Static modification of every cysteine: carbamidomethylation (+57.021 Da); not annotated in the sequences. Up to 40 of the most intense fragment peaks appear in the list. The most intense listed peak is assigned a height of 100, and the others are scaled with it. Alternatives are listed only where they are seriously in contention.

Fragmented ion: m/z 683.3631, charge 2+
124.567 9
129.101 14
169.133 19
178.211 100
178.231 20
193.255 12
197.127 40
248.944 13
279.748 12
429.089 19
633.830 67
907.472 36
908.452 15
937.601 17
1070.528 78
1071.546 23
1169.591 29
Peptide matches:
1. VPVYCTK(gg)TGVK, 0.85
PTMs: a diglycine remnant of ubiquitin on K7 | Backbone bonds with an ion: 4 of 10 | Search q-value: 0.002 | From protein: Phosphoacetylglucosamine mutase (PGM3, O95394) | Residues: 344-354 | Precursor neutral mass: 1364.712 Da
Annotation:
129.101 → y1-18
169.133 → a2
197.127 → b2
633.830 → y10^2+
907.472 → y7
1070.528 → y8
1169.591 → y9

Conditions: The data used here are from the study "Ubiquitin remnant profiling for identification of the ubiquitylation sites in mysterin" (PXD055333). The sample was sourced from Homo sapiens. The digesting enzyme was trypsin. Note that the data were acquired on Orbitrap Fusion Lumos with HCD fragmentation.